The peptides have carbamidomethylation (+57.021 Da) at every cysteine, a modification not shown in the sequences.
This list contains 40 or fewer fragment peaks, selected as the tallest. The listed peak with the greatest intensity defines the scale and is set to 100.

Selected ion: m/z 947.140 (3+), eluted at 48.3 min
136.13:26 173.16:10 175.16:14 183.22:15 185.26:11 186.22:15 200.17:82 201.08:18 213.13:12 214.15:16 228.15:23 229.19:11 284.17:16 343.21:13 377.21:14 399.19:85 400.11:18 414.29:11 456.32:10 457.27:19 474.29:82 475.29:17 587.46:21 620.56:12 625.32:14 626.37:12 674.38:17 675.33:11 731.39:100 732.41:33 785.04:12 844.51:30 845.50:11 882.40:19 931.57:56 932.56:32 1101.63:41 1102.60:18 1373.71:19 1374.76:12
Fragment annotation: 175.16 (y1); 200.17 (a2); 228.15 (b2); 377.21 (y3); 456.32 (y4-H2O); 457.27 (y4-NH3); 474.29 (y4); 475.29 (y4 M+1); 587.46 (y5); 674.38 (y6); 731.39 (y7); 732.41 (y7 M+1); 785.04 (y16-H2O++); 844.51 (y8); 845.50 (y8 M+1); 931.57 (y9); 932.56 (y9 M+1); 1101.63 (y11); 1102.60 (y11 M+1); 1373.71 (y14); 1374.76 (y14 M+1)
Possible identities:
1) NLPDADPESGLGSNVGSQGLSIGSLPTTR	strong
Modified residues: none | Molecular formula: C118H195N35O46 | Bonds covered: 11 of 28 | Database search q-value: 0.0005 | Observed mass: 2838.398 Da | Order not fixed by the main ion series: N1-L2, P3-V15, G16-Q18, G19-L20

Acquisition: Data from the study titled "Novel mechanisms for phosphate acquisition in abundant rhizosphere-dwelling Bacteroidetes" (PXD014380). The sample analysed here came from Flavobacterium sp. 316. Sample conditions: strain: DSM2064 (UW101); treatment: phosphate replete; dose: 1.4 mM KH2PO4; medium: Minimal A medium with glucose. Proteolytic enzyme: trypsin. Instrument | Orbitrap Fusion ETD. Fragment tolerance: 0.5 m/z.